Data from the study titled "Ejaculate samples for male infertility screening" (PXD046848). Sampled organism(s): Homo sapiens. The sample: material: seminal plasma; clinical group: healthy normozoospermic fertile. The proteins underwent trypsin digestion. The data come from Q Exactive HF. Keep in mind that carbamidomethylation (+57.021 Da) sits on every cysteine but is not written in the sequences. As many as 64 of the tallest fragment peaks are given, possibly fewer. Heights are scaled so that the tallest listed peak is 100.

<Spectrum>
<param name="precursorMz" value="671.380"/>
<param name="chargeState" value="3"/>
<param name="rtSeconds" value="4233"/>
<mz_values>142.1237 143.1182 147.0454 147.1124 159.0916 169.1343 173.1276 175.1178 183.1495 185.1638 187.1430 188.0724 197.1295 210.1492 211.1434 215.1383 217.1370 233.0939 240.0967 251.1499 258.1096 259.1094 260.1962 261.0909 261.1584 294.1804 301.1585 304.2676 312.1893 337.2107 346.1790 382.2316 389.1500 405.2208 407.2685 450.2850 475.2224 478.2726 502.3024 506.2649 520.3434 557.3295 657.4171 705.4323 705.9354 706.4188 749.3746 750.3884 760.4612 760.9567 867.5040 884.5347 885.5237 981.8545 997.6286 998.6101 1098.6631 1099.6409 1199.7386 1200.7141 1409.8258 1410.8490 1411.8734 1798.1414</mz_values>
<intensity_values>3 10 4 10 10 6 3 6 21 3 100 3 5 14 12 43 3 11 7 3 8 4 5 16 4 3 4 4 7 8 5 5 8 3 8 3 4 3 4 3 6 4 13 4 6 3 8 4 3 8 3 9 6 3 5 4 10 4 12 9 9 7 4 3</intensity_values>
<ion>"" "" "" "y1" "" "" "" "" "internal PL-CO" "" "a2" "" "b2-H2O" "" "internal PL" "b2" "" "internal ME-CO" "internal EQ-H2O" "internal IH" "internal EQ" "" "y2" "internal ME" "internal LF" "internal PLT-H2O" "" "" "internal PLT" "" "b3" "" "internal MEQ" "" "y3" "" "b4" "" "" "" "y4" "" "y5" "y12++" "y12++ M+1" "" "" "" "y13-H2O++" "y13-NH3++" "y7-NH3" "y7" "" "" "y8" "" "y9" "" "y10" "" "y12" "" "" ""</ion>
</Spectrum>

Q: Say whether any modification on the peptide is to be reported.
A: Modifications to report: none.

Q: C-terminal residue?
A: K, lysine.

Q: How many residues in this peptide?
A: 17 residues long.

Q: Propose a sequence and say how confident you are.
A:
1. TLMEQPLTTLNIHLFIK	99%

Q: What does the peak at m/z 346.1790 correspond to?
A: The ion b3 accounts for m/z 346.1790: the first 3 residues (TLM), charge 1+.

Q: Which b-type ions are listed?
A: b2, b3 and b4.

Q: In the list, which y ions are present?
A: y1, y2, y3, y4, y5, y7, y8, y9, y10 and y12.

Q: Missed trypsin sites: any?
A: Zero.